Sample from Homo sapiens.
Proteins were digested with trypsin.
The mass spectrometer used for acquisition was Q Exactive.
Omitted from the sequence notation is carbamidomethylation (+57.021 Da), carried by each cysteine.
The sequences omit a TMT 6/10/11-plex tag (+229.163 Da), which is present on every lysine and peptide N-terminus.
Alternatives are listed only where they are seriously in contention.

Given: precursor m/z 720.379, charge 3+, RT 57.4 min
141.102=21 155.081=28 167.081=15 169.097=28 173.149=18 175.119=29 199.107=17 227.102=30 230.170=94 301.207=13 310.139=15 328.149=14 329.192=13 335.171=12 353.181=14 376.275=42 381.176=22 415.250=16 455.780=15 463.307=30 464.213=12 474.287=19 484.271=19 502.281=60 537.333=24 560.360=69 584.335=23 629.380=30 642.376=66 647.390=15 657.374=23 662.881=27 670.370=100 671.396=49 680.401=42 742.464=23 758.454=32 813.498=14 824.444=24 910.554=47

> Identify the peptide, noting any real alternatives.
1) AGGSPAPGPETPAIS[+79.9663]PSK, 99%

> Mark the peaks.
| m/z | ion |
|---|---|
| 376.275 | y1 |
| 463.307 | y2 |
| 560.360 | y3 |
| 301.207 | b1 |
| 415.250 | b3 |
| 502.281 | b4 |
| 670.370 | b6 |
| 824.444 | b8 |
| 629.380 | y4-H3PO4 |
| 742.464 | y5-H3PO4 |
| 813.498 | y6-H3PO4 |
| 910.554 | y7-H3PO4 |
| 455.780 | y7-H3PO4^2 |
| 484.271 | b4-H2O |
| 474.287 | a4 |
| 642.376 | a6 |
| 141.102 | internal PA-CO |
| 155.081 | internal PG |
| 169.097 | internal PA |
| 199.107 | internal TP |
| 227.102 | internal PE |
| 310.139 | internal PET-H2O |
| 328.149 | internal PET |
| 353.181 | internal SPAP |
| 381.176 | internal PGPE |
| 230.170 | cleaved tag |

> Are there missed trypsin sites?
None present.

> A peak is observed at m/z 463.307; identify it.
The signal at m/z 463.307 is annotated y2: the last 2 residues (SK), charge 1+.

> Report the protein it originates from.
Deoxyuridine 5'-triphosphate nucleotidohydrolase, mitochondrial (DUT, P33316), residues 85 to 102.

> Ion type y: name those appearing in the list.
y1, y2 and y3.